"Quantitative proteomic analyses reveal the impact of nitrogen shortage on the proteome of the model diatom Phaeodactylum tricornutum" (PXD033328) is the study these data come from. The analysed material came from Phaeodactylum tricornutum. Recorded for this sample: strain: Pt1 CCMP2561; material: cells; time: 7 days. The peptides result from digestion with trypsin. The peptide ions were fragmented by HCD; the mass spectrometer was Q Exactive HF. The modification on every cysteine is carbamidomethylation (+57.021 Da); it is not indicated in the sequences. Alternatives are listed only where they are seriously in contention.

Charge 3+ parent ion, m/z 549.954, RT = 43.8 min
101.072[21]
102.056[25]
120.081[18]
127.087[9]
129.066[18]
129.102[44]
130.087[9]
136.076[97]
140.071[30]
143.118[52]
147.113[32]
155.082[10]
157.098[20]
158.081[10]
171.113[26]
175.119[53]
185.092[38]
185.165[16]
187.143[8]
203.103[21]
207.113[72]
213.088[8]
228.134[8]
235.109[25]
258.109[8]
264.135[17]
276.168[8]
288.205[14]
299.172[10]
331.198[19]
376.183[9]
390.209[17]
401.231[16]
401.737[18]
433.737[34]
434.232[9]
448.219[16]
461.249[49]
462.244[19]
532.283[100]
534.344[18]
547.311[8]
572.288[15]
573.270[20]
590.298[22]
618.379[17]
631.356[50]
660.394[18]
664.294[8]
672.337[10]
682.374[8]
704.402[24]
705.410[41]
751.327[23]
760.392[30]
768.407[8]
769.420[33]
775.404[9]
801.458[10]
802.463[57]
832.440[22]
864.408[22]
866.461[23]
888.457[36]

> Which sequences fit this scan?
#1 QYLGQVAGAEVAANTR: 99%

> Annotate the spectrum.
{"532.28": "y5", "136.08": "imm. Y", "175.12": "y1", "631.36": "y6", "461.25": "y4", "888.46": "b9", "760.39": "b7", "102.06": "imm. E", "590.30": "b5", "101.07": "a1", "573.27": "b5-NH3", "462.24": "b4", "264.14": "a2", "390.21": "y3", "572.29": "b5-H2O", "299.17": "int LGQ", "672.34": "b6-NH3", "258.11": "int GAE", "228.13": "int VAG", "276.17": "y2"}